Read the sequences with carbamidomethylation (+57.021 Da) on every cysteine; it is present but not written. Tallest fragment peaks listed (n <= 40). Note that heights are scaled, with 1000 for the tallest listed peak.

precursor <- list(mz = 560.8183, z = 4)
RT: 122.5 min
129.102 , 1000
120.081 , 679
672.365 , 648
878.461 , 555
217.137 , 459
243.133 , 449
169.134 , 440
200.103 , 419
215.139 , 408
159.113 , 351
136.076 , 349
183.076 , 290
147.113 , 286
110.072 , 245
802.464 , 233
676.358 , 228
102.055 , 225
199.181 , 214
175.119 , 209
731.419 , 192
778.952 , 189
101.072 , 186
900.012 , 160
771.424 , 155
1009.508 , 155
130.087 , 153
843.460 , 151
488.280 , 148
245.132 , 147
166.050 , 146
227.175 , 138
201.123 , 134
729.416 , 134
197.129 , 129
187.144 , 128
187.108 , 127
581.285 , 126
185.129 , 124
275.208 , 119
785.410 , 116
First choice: AQLELEVSKAQQLAEVEVKK
Match probability: 0.90
Theoretical neutral mass: 2239.2424 Da
Share of listed intensity explained: 35%
Bonds covered: 9 of 19
Protein: Major vault protein (MVP, Q14764)
Observed mass: 2239.244 Da
Fragment ions: y1 147.11 | y2 275.21 | y6 731.42 | y7 802.46 | y13(2+) 729.42 | y14(2+) 778.95 | y15(2+) 843.46 | y16(2+) 900.01 | b2 200.10 | y1-H2O 129.10 | y1-NH3 130.09 | b2-NH3 183.08 | imm(Q) 101.07 | imm(E) 102.06

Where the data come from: Sample source (organism): Homo sapiens. Conditions of this sample: material: peripheral blood mononuclear cells; treatment: inflammatory stimulation plus dexamethasone; extract: cytoplasmic proteins. The peptides come from proteins digested with trypsin. Fragmentation: HCD.